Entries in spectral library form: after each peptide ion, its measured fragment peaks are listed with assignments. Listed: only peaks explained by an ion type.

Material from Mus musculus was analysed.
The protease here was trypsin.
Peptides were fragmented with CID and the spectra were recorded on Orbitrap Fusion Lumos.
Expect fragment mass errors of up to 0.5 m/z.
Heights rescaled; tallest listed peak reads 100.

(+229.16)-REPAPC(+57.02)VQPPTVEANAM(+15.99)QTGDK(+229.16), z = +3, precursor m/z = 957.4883
BEGIN PEAKS
376.24; 18 y1
548.31; 10 y3
584.30; 37 a3 or b8 2+
649.35; 21 y4
683.44; 9 b4
760.39; 9 y5-NH3
777.49; 10 y5
781.48; 17 b12 2+
845.94; 30 b13 2+
852.73; 100 y14 2+
924.57; 16 y6
938.72; 40 b15 2+
1039.60; 17 b7
1047.74; 16 b17 2+
1094.78; 11 y18 2+
1167.58; 73 b8
1168.54; 51 b8 M+1
1180.56; 11 y9
1181.68; 10 y9 M+1
END PEAKS
Assignment confidence: 99%